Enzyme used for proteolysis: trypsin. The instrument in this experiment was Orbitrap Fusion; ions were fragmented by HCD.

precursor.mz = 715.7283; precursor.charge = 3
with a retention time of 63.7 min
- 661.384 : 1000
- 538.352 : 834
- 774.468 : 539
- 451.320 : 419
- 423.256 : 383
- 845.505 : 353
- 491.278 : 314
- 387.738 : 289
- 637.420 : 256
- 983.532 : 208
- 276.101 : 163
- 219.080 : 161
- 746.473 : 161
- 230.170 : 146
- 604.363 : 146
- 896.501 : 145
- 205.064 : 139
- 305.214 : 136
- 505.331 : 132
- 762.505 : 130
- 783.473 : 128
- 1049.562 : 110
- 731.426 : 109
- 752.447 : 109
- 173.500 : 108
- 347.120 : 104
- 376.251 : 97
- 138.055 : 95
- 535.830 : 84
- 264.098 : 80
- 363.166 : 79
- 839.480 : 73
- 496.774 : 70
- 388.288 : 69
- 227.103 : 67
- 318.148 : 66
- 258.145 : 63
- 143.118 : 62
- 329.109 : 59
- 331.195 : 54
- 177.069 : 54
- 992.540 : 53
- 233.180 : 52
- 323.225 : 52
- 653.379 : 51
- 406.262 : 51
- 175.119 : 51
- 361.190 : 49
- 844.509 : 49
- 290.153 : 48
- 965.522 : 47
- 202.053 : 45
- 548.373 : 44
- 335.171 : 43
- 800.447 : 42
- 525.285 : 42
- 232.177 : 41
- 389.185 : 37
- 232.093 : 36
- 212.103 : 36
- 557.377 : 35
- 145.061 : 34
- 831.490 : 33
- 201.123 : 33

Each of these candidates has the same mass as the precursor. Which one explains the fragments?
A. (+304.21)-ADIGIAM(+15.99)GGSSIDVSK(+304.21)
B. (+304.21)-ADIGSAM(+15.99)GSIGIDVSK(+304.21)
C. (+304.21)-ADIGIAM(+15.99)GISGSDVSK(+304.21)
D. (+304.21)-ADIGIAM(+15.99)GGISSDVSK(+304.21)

The answer is C. Matched b and y ions by option: 12 for A, 8 for B, 15 for C and 13 for D.

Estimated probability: 0.99
Assignments: {"int SG": 145.061, "int M(+15.99)G-CO": 177.069, "int IS": 201.123, "int M(+15.99)G": 205.064, "int AM(+15.99)": 219.080, "int SGS": 232.093, "int GIS": 258.145, "int AM(+15.99)G": 276.101, "tag ion": 305.214, "int M(+15.99)GI": 318.148, "int SGSD": 347.120, "b1": 376.251, "int GIAM(+15.99)": 389.185, "y1": 451.320, "b2": 491.278, "y2": 538.352, "b3": 604.363, "y3": 637.420, "b4": 661.384, "a5": 746.473, "y4": 752.447, "b5": 774.468, "y5": 839.480, "b6": 845.505, "y6": 896.501, "y7-H2O": 965.522, "y7": 983.532, "b7": 992.540, "b8": 1049.562}